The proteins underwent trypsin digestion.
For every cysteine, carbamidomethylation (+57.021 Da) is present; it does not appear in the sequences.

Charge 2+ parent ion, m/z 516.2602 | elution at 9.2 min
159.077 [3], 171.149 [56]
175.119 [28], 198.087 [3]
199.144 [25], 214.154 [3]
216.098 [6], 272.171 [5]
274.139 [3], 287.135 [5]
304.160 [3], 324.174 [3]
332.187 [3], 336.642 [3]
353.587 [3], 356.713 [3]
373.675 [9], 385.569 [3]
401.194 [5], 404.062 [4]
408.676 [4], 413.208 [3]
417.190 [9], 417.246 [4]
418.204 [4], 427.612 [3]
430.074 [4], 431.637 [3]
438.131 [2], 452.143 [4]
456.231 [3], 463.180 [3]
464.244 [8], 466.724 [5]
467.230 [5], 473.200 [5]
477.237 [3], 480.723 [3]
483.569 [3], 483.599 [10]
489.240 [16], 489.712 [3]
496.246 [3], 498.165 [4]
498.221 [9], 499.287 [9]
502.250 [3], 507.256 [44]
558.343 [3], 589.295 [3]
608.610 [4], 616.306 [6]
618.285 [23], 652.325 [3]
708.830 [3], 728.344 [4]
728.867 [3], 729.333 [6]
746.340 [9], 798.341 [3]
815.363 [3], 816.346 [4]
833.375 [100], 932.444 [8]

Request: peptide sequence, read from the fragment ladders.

Given a precursor m/z of 516.2602 and a charge of 2+, the neutral mass equals 1030.506 Da.

The y series goes from the C-terminus, and its starting value is water plus a proton (19.018):
y1 175.119: +156.101 = R
y2 304.160: +129.041 = E
y3 418.204: +114.044 = N
y4 489.240: +71.036 = A
y5 618.285: +129.045 = E
y6 746.340: +128.055 = Q
y7 833.375: +87.035 = S
y8 932.444: +99.069 = V
Delta mass, final y ion to intact peptide (MH+): 99.07 = V

Match = VVSQEANER, mass (calc.) = 1030.504 Da.

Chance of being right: 0.99
Peak annotations: 171.149 -> a2 | 175.119 -> y1 | 198.087 -> int(SQ-H2O) | 199.144 -> b2 | 216.098 -> int(SQ) | 287.135 -> y2-NH3 | 304.160 -> y2 | 373.675 -> y6 2+ | 408.676 -> y7-NH3 2+ | 417.190 -> y7 2+ | 418.204 -> y3 | 466.724 -> y8 2+ | 467.230 -> y8 2+ M+1 | 489.240 -> y4 | 507.256 -> prec-H2O 2+ | 618.285 -> y5 | 746.340 -> y6 | 815.363 -> y7-H2O | 816.346 -> y7-NH3 | 833.375 -> y7 | 932.444 -> y8